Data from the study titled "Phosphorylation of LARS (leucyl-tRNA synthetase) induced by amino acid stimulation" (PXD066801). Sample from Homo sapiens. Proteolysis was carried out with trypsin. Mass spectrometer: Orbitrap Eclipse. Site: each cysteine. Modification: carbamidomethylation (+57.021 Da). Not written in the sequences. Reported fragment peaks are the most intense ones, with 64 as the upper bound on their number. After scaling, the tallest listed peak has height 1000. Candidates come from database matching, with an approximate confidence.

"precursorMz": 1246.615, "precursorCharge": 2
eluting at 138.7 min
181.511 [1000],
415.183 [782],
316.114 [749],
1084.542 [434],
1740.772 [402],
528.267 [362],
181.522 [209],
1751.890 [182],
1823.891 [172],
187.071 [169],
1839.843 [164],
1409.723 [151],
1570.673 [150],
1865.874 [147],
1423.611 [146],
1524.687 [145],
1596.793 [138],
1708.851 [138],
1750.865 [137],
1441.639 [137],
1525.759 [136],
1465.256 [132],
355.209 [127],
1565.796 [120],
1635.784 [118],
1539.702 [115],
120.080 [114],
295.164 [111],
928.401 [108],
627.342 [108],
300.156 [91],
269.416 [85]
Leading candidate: DAEVIVDWRPLDDALDSSSILY (99%)
Formula: C111H170N26O39
Calculated mass: 2491.2118 Da
Explained intensity: 45%
Cleavages seen: 10 of 21
Protein's organism: Homo sapiens
Termini: one end was not made by the enzyme
Order not shown by the fragments: D1-A2, W8-R9, P10-L15, S17-I20, L21-Y22
Fragment annotation:
* 187.07 = b2
* 295.16 = y2
* 300.16 = int AEV
* 316.11 = b3
* 415.18 = b4
* 528.27 = b5
* 627.34 = b6
* 1084.54 = b9
* 1708.85 = b15
* 1750.87 = y15
* 1823.89 = b16